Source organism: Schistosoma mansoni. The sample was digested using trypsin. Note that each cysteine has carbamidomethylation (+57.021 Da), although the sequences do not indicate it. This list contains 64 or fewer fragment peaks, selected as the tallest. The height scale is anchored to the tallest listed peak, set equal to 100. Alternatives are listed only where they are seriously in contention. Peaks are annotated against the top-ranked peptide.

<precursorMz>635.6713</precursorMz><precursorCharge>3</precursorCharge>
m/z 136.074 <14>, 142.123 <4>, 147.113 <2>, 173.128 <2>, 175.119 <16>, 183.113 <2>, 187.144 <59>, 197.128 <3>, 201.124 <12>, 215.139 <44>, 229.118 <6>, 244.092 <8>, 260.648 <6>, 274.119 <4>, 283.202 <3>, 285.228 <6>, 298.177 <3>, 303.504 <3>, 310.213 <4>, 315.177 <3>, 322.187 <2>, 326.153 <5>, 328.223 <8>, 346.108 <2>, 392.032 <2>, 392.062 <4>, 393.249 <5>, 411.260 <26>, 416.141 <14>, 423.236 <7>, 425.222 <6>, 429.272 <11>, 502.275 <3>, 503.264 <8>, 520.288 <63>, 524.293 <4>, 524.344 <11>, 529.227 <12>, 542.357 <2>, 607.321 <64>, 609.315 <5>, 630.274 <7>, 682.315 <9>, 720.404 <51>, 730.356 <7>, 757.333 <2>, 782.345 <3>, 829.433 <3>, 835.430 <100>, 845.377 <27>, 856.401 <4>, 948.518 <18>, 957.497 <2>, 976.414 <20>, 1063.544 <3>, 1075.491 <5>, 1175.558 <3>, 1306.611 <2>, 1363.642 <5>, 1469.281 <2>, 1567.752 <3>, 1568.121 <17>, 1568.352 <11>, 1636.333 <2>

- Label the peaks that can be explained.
  173.128: internal LS-CO, 175.119: y1, 183.113: internal LS-H2O, 187.144: a2, 197.128: b2-H2O, 201.124: internal LS, 215.139: b2, 229.118: internal DI, 244.092: internal DQ, 260.648: y4^2, 298.177: internal LSP, 310.213: b3-H2O, 322.187: y2, 328.223: b3, 411.260: b4-H2O, 416.141: internal GDQD, 423.236: y3, 429.272: b4, 502.275: y4-H2O, 503.264: y4-NH3, 520.288: y4, 524.344: b5-H2O, 542.357: b5, 607.321: y5, 720.404: y6, 730.356: y13-NH3^2, 835.430: y7, 948.518: y8, 957.497: b9, 1063.544: y9, 1363.642: y12

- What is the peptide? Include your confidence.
  TLITIGDQDIDLSPTFR
Certainty: 0.99
Probably co-isolated: FSGIPPMVVMYSQYER (3+), giving 682.315: y5, 829.433: b8, 845.377: y6, 976.414: y7, 1075.491: y8